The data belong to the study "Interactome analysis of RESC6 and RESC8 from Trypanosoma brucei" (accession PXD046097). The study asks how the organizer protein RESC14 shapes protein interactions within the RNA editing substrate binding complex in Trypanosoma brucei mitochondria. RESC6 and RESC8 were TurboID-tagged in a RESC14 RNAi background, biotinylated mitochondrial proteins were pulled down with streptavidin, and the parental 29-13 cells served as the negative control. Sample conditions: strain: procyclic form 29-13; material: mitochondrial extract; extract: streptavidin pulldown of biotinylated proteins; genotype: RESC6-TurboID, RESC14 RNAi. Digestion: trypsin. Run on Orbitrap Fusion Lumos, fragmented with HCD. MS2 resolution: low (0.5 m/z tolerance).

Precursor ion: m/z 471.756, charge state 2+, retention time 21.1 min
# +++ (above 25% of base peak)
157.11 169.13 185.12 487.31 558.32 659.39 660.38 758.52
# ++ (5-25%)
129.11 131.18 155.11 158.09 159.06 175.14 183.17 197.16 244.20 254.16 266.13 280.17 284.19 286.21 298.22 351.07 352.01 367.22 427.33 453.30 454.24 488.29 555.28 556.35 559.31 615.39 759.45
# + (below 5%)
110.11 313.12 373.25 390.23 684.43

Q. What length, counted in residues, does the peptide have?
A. The peptide has 9 residues.

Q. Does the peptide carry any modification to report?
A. Negative.

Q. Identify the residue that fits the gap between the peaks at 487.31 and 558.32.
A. gap=71.01; residue=alanine (A); residue mass=71.04

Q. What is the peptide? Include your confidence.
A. SPVTAPSQR
Certainty: 99%

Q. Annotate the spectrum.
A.
157.11 → a2
175.14 → y1
185.12 → b2
244.20 → y4^2
266.13 → b3-H2O
284.19 → b3
286.21 → y2-NH3
367.22 → b4-H2O
373.25 → y3-NH3
390.23 → y3
487.31 → y4
488.29 → y4+i
558.32 → y5
559.31 → y5+i
659.39 → y6
660.38 → y6+i
758.52 → y7
759.45 → y7+i